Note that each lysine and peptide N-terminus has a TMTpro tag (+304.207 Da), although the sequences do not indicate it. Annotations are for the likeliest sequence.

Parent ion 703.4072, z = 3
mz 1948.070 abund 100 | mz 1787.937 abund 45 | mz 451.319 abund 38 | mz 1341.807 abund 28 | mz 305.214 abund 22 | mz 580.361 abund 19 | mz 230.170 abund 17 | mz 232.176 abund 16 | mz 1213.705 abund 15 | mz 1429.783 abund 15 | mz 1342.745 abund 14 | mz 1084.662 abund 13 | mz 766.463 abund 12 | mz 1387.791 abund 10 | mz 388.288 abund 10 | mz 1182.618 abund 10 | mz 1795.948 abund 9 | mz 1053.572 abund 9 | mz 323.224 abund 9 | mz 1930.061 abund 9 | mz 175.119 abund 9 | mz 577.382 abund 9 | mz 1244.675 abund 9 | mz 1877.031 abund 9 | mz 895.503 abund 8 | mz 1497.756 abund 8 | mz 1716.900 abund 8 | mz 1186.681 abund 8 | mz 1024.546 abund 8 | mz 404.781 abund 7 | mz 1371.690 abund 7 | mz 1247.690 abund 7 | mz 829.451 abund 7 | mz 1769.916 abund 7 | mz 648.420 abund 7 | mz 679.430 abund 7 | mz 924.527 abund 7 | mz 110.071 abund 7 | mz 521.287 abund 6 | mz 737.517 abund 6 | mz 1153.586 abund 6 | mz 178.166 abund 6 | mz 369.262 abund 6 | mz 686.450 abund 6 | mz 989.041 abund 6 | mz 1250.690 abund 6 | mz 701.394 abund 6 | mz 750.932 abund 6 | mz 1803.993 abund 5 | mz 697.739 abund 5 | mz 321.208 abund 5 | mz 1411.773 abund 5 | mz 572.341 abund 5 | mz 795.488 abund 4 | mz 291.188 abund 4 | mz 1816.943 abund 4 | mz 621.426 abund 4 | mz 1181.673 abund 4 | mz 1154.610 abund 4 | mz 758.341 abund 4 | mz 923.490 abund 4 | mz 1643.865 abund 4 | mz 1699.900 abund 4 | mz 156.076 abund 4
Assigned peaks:
y1 451.319
cleaved tag 305.214
y2 580.361
b5 1213.705
b7 1429.783
b6 1342.745
b4 1084.662
y4 766.463
y5 895.503
y6 1024.546
b2²⁺ 404.781
y9 1371.690
b9²⁺ 829.451
y3 679.430
b1 737.517
y7 1153.586
b1²⁺ 369.262
b7-H2O 1411.773
First choice: KAFEEESVEK (confidence 0.99)
Modifications: only the fixed ones
Elemental formula: C76[13C]21H157N15[15N]6O29
Calculated mass: 2107.1983 Da
Mass error: +0.7 ppm
Share of listed intensity explained: 31%
Source protein: Chitinase-like protein 3 (Chil3, O35744)
Stretches of unproven order: none

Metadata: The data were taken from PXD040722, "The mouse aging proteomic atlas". Sample source (organism): Mus musculus. Sample conditions: strain: C57BL/6J; genotype: wild type; mixed in run: ages 6, 15, 24 and 30 months. The sample was digested using trypsin. Run on Orbitrap Fusion Lumos.